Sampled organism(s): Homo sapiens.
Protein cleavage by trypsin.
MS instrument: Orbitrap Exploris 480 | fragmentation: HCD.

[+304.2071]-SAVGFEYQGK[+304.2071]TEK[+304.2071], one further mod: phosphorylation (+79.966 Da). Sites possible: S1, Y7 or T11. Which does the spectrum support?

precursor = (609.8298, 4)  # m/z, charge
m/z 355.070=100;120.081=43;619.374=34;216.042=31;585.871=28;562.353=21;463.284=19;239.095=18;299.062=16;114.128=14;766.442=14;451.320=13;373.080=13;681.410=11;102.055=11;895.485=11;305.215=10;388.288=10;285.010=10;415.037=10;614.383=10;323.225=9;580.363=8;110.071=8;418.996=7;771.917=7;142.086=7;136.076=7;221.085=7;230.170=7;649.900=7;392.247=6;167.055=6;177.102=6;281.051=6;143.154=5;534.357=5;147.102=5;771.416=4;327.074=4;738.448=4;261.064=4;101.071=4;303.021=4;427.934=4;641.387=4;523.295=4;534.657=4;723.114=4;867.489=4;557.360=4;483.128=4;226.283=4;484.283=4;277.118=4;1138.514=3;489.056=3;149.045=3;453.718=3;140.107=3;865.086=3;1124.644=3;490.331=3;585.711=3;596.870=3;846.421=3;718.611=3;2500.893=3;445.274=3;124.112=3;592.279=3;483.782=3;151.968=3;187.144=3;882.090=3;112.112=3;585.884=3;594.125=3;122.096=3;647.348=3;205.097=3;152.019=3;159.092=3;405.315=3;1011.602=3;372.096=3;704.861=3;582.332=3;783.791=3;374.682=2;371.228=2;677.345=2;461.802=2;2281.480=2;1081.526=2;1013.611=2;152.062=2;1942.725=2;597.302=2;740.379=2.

Y7 is the site: [+304.2071]-SAVGFEY[+79.9663]QGK[+304.2071]TEK[+304.2071]. y5(2+) at 585.871, y6(2+) at 649.900 and y3 at 681.410: consistent with Y7, not with T11. On the basis of b2 at 463.284, b4 at 619.374 and b5 at 766.442, the site that fits is Y7, not S1.

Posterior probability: 99%
Peaks accounted for: imm. Q at 101.07; imm. E at 102.06; imm. F at 120.08; imm. Y at 136.08; imm. Y(ph) at 216.04; cleaved tag at 305.22; b1 at 392.25; b2-18 at 445.27; y1 at 451.32; b2 at 463.28; a3 at 534.36; y4(2+) at 557.36; b3 at 562.35; y2 at 580.36; y5(2+) at 585.87; b4 at 619.37; y6-17(2+) at 641.39; y6(2+) at 649.90; y3 at 681.41; a5 at 738.45; b5 at 766.44; y7(2+) at 771.42; y7(2+) isotope at 771.92; a6 at 867.49; b6 at 895.49; b7 at 1138.51